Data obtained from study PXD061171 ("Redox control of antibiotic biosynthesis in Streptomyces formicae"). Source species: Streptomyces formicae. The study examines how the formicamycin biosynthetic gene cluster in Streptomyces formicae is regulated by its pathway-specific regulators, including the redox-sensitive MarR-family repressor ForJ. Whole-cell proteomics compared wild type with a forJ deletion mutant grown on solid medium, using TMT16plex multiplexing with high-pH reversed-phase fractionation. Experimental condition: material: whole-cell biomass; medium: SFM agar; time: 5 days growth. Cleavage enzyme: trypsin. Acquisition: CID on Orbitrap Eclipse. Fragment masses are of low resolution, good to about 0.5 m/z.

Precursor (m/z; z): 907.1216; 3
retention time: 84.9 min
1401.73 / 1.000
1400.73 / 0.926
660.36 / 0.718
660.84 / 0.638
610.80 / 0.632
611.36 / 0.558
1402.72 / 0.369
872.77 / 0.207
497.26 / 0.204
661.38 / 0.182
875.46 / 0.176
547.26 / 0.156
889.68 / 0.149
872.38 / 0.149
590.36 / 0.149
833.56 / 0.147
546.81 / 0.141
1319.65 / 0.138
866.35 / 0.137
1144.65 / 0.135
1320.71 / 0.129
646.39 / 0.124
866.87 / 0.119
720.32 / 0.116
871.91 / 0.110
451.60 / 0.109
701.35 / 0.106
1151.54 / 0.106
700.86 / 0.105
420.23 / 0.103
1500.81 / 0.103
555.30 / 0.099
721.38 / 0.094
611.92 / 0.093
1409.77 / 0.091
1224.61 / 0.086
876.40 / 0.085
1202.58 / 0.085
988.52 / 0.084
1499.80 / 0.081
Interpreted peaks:
b1: 420.23
b5++: 497.26
b6++: 547.26
a2: 555.30
b7++: 610.80
b8++: 660.36
y13++: 700.86
b3: 720.32
b4: 833.56
b12++: 866.35
y8: 875.46
y8 isotope: 876.40
y9: 988.52
b7-H2O or b18++: 1202.58
b8: 1319.65
b8 isotope: 1320.71
y13: 1400.73
y13 isotope: 1401.73
y14: 1499.80
Plausible peptides:
- (tmtpro)-DYHIC(cam)VQVPDAELGQEMLAAR: 99%
PTMs: a TMTpro tag on the N-terminus and carbamidomethylation on C5 | Chemical formula: C111[13C]7H188N30[15N]2O37S2 | Explained intensity: 57% | Bond coverage: 9 of 20 | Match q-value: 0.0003 | Organism: Streptomyces formicae | Precursor neutral mass: 2718.343 Da